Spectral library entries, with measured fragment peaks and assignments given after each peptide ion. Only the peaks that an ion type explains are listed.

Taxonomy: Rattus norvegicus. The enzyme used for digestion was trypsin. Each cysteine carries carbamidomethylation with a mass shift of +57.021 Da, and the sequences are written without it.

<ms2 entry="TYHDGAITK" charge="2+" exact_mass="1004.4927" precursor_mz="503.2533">
<mz>237.1232 110.0716 129.1023 371.1980 130.0863 248.1603 381.1516 147.1127 253.0928 136.0757 604.3275 645.2605 741.3870 301.1289 230.1494 402.1765 489.3019 452.7299</mz>
<i>100 96 61 53 50 47 43 42 39 27 21 20 16 16 15 12 12 11</i>
<ann>"a(2)" "imm. H" "y(1)-H2O" "y(7) 2+" "y(1)-NH3" "y(2)" "int(HDGA)" "y(1)" "int(HD)" "imm. Y" "y(6)" "b(6)" "y(7)" "int(YH)" "y(2)-H2O" "b(3)" "y(5)" "y(8) 2+"</ann>
</ms2>
ID confidence: confident, 99%

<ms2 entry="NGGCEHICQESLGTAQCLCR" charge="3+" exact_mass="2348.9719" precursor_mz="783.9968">
<mz>965.4255 736.3200 608.2623 175.1184 807.3565 101.0711 110.0713 908.4048 133.0427 172.0711 335.1484 655.2229 768.3068 928.3357 173.1279 1078.5105 102.0551 448.2321 1165.5432 947.4163 318.1220 289.0962 719.2938 740.3131 627.2258 274.1209 200.1022 1056.3954 751.2784 1254.4581 638.1960 144.0762 229.0922 591.2366 201.1227 593.2230 159.0760 1255.4424 911.3127 1185.4426 328.1128 258.1073 1272.4646 474.2102 141.0653 212.0656 158.0919 484.1595 418.1372 1039.3656 431.2056 246.1264</mz>
<i>100 48 46 46 45 34 32 30 28 28 27 26 25 22 21 21 19 18 18 17 17 13 12 12 11 11 10 10 10 10 9 9 9 8 8 8 8 8 8 8 8 7 7 6 6 6 6 6 6 6 6 6</i>
<ann>"y(8)" "y(5)" "y(4)" "y(1)" "y(6)" "imm. Q" "imm. H" "y(7)" "imm. C(cam)" "b(2)" "y(2)" "b(6)" "b(7)" "b(8)" "int(SL-CO)" "y(9)" "imm. E" "y(3)" "y(10)" "y(8)-H2O" "y(2)-NH3" "int(CQ)" "y(5)-NH3" "a(7)" "a(6)" "int(IC)" "int(AQ)" "b(9)" "b(7)-NH3" "b(11)-H2O" "b(6)-NH3" "a(2)" "b(3)" "y(4)-NH3" "int(SL)" "b(10) 2+" "int(GT)" "b(11)-NH3" "b(8)-NH3" "b(10)" "b(6) 2+" "int(QE)" "b(11)" "y(8)-H2O 2+" "int(GT-H2O)" "b(3)-NH3" "y(1)-NH3" "int(GCEH)" "int(CQE)" "b(9)-NH3" "y(3)-NH3" "int(IC-CO)"</ann>
</ms2>
ID confidence: confident, 99%

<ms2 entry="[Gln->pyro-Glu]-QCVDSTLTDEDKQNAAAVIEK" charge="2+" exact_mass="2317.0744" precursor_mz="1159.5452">
<mz>272.0692 486.1639 371.1374 258.1441 147.1124 389.2380 129.1020 276.1548 656.2308 130.0861 244.0742 844.8539 343.1423 488.3064 769.3137 559.3458 573.1950 215.1383 630.3780 555.1834 1531.7502 215.1022 213.1592 1071.6083 243.1330 809.3352 313.1859</mz>
<i>100 98 53 50 42 39 39 38 25 25 24 22 20 19 15 13 13 13 10 9 9 9 9 8 7 7 4</i>
<ann>"b(2)" "b(4)" "b(3)" "y(2)-H2O" "y(1)" "y(3)" "y(1)-H2O" "y(2)" "b(6)-H2O" "y(1)-NH3" "a(2)" "b(15) 2+" "a(3)" "y(4)" "b(7)-H2O" "y(5)" "b(5)" "int(TL)" "y(6)" "b(5)-H2O" "y(14)" "int(VD)" "int(VI)" "y(10)" "int(IE)" "b(14) 2+" "int(AAAV)"</ann>
</ms2>
ID confidence: confident, 99%

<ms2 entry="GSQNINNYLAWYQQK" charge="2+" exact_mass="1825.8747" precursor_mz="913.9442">
<mz>101.0711 566.2919 386.2018 258.1440 752.3704 823.4059 385.2184 136.0754 275.1703 387.1613 257.1601 159.0913 403.2282 129.1020 392.1553 936.4918 127.0500 370.1343 255.1081 147.1123 420.1878 500.2444 130.0861 145.0605 1099.5494 478.2069 369.1509 273.1186</mz>
<i>100 68 53 52 44 41 40 36 35 30 29 25 25 25 24 23 23 20 19 17 17 16 15 15 12 11 11 11</i>
<ann>"imm. Q" "y(4)" "y(3)-NH3" "y(2)-NH3" "y(5)" "y(6)" "y(3)-H2O" "imm. Y" "y(2)" "b(4)" "y(2)-H2O" "imm. W" "y(3)" "y(1)-H2O" "int(NNY)" "y(7)" "b(2)-H2O" "b(4)-NH3" "b(3)-H2O" "y(1)" "int(YQQ)" "b(5)" "y(1)-NH3" "b(2)" "y(8)" "int(WYQ)" "b(4)-H2O" "b(3)"</ann>
</ms2>
ID confidence: confident, 99%